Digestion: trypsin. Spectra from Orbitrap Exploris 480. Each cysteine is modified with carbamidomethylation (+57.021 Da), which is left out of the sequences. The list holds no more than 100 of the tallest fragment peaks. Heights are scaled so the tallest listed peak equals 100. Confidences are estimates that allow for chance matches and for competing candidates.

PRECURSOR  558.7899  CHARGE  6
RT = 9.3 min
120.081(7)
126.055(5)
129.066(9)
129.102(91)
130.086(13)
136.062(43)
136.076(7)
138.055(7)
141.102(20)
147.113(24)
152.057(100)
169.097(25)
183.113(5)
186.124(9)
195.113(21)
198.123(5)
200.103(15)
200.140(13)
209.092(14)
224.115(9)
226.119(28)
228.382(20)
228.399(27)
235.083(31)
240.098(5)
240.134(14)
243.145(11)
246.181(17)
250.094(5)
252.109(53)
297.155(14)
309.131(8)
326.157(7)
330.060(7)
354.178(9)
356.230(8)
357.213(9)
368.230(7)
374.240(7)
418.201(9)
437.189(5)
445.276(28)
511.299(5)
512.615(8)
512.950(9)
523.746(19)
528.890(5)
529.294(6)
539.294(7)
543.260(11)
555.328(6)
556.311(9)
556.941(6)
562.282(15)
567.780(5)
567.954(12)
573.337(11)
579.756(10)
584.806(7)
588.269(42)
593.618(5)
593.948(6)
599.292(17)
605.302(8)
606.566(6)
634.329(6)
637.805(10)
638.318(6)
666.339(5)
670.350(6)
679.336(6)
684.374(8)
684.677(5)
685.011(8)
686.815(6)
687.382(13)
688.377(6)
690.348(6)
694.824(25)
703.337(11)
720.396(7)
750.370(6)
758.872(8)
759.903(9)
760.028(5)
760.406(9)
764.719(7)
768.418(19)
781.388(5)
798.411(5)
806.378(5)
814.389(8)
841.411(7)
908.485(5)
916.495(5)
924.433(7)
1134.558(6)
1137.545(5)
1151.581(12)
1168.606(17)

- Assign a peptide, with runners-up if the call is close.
    NHGQGGQRPNEVNKPAQPAAKPQQQNQAQVK (prob. 0.99)

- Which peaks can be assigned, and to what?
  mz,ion
129.102,y1-H2O
252.109,b2
588.269,b11 2+
235.083,b2-NH3
445.276,y4
694.824,b13 2+
147.113,y1
523.746,b10 2+
768.418,y14 2+
1168.606,y10
246.181,y2
562.282,b16 3+
240.134,internal PAA
297.155,internal PAQ
130.086,y1-NH3
687.382,y6
1151.581,y10-NH3
573.337,y5
637.805,b12 2+
579.756,b11-NH3 2+
357.213,y3-NH3
512.950,y14 3+ isotope
418.201,b8 2+
556.311,y5-NH3
760.406,y14-NH3 2+ isotope
224.115,a2
759.903,y14-NH3 2+
354.178,internal PQQ
512.615,y14 3+
309.131,b3
685.011,b20 3+ isotope
684.374,y12 2+
356.230,y3-H2O
758.872,b14 2+
584.806,y10 2+
368.230,internal PAAK
374.240,y3
670.350,y6-NH3
916.495,y17 2+
437.189,b4
684.677,b20 3+
798.411,y7-NH3

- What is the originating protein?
  Hrp65 protein (LOC118265462, A0A9R0CYV3, Spodoptera frugiperda), residues 50 to 80; the same sequence is also encoded elsewhere (other genes: 1).

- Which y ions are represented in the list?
  y1, y2, y3, y4, y5, y6, y10, y12, y14 and y17.

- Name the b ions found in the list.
  b2, b3, b4, b8, b10, b11, b12, b13, b14, b16 and b20.